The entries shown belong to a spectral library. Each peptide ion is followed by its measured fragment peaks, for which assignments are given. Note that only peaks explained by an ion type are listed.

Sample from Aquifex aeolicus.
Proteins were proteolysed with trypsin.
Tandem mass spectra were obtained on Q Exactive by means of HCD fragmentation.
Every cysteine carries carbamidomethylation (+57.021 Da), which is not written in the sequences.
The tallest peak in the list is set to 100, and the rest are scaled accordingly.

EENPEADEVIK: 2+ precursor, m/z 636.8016
> 199.107:9 <int. PE-CO>
> 227.102:11 <int. PE>
> 229.119:6 <int. EV>
> 231.097:39 <a2>
> 241.082:41 <b2-H2O>
> 259.093:25 <b2>
> 260.197:13 <y2>
> 298.140:7 <int. PEA>
> 341.145:5 <int. ENP>
> 355.125:23 <b3-H2O>
> 359.262:8 <y3>
> 413.168:9 <int. PEAD>
> 441.733:10 <y8-H2O 2+>
> 450.737:72 <y8 2+>
> 488.311:8 <y4>
> 542.206:7 <int. PEADE>
> 603.332:17 <y5>
> 641.279:22 <int. PEADEV>
> 674.368:37 <y6>
> 785.406:15 <y7-H2O>
> 803.418:25 <y7>
> 900.466:100 <y8>
> 1014.514:21 <y9>
Confidence: firm, 99%

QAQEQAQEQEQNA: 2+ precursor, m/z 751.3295
> 172.108:13 <a2>
> 183.076:11 <b2-NH3>
> 187.071:37 <y2-NH3>
> 200.103:42 <b2>
> 204.098:52 <y2>
> 240.098:67 <int. QE-H2O>
> 243.108:13 <int. QN>
> 258.108:100 <int. QE>
> 310.150:10 <b3-H2O>
> 311.135:61 <b3-NH3>
> 314.146:31 <y3-H2O>
> 315.130:26 <y3-NH3>
> 328.161:39 <b3>
> 329.144:15 <int. AQE>
> 332.157:17 <y3>
> 354.139:12 <int. EQN-H2O>
> 368.156:15 <int. QEQ-H2O>
> 372.152:9 <int. EQN>
> 386.167:44 <int. QEQ>
> 439.194:38 <b4-H2O>
> 440.179:60 <b4-NH3>
> 457.203:72 <b4>
> 567.255:27 <b5-H2O>
> 568.237:48 <b5-NH3>
> 571.247:11 <y5-H2O>
> 585.266:35 <b5>
> 638.295:26 <b6-H2O>
> 639.274:61 <b6-NH3>
> 656.301:54 <b6>
> 766.343:15 <b7-H2O>
> 767.341:22 <b7-NH3>
> 784.362:33 <b7>
> 828.343:14 <y7-H2O>
> 895.388:23 <b8-H2O>
> 896.378:21 <b8-NH3>
> 913.402:24 <b8>
> 1024.439:19 <b9-NH3>
> 1041.458:21 <b9>
Confidence: firm, 99%

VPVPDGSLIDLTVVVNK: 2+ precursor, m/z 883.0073
> 169.134:37 <a2>
> 197.128:100 <b2>
> 244.128:8 <y2-NH3>
> 261.155:34 <y2>
> 270.108:6 <int. PDG>
> 296.197:34 <b3>
> 357.141:6 <int. PDGS>
> 360.223:25 <y3>
> 459.292:20 <y4>
> 470.225:10 <int. PDGSL>
> 558.360:7 <y5>
> 565.296:5 <b6>
> 583.309:13 <int. PDGSLI>
> 659.410:9 <y6>
> 726.405:10 <y14-H2O 2+>
> 735.414:82 <y14 2+>
> 772.491:11 <y7>
> 784.953:8 <y15 2+>
> 833.474:6 <y16 2+>
> 887.522:24 <y8>
> 993.524:19 <b10>
> 1000.608:18 <y9>
> 1106.606:5 <b11>
> 1113.685:7 <y10>
> 1189.642:14 <b12-H2O>
> 1207.655:5 <b12>
> 1257.736:13 <y12>
> 1306.727:8 <b13>
> 1372.773:11 <y13>
> 1452.786:6 <y14-NH3>
> 1469.820:95 <y14>
> 1568.883:11 <y15>
Confidence: firm, 99%